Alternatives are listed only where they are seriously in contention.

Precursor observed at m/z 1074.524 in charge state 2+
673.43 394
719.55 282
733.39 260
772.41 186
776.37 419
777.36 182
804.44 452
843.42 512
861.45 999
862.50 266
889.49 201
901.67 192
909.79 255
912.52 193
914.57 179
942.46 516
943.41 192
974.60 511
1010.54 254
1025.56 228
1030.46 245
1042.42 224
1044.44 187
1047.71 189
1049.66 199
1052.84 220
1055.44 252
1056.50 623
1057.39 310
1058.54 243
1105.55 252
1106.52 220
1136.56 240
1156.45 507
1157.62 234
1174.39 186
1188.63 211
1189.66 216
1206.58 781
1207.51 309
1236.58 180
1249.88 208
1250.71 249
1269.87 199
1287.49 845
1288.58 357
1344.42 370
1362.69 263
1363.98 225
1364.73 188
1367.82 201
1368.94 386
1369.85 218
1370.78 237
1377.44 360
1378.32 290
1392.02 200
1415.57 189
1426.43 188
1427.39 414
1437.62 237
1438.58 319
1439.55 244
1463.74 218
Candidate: (-17.03)-QGVLEEFGVTMIGATADAIDK [very likely, 90%]
Chemical formula: C94H150N22O33S
Observed mass: 2147.033 Da
Assigned peaks: {"y9": 861.45, "y12": 1206.58, "b9": 942.46, "b8": 843.42, "y10": 974.60, "y8": 804.44, "y12 isotope": 1207.51, "y9 isotope": 862.50, "y14": 1362.69, "y7": 733.39, "y11": 1105.55, "b10-18": 1025.56, "y11 isotope": 1106.52, "y12-18": 1188.63, "b9 isotope": 943.41, "a9": 914.57}

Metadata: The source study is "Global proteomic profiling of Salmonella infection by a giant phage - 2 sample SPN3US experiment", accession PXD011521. Proteins were cut into peptides with trypsin. Measurements were performed with LTQ Orbitrap Velos as the instrument. Fragment tolerance: 0.5 m/z.